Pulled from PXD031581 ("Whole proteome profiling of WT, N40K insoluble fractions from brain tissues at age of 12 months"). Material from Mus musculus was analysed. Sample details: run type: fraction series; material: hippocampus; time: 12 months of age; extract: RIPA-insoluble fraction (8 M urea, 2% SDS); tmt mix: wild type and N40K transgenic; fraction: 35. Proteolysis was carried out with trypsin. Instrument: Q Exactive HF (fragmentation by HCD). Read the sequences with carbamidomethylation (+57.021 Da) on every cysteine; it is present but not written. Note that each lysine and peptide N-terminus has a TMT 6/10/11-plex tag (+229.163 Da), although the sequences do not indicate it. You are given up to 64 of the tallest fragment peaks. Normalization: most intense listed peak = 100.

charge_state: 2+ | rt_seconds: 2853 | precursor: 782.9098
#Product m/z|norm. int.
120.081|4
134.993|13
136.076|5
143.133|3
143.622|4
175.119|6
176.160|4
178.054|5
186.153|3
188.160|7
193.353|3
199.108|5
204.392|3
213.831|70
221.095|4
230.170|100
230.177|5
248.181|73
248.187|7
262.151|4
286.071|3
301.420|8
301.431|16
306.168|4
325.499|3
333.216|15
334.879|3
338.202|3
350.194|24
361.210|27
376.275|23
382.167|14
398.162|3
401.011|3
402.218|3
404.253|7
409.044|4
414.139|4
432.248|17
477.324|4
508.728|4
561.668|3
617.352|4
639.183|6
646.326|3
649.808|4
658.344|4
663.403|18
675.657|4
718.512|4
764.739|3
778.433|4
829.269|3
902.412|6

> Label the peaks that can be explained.
y1 +K (376.275) | y2 +T (477.324) | y3 +W (663.403) | y4 +D (778.433) | b1 +M (361.210) | b2 +A (432.248) | b4 +PE (658.344) | b6 +ED (902.412) | a1 (333.216) | a2 (404.253) | whole tag (230.170)

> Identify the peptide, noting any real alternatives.
- MAPEEDWTK (confident, 99%)

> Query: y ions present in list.
y1, y2, y3 and y4.

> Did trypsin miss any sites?
Count: 0.

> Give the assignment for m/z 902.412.
The ion b6 accounts for m/z 902.412: the first 6 residues (MAPEED), charge 1+.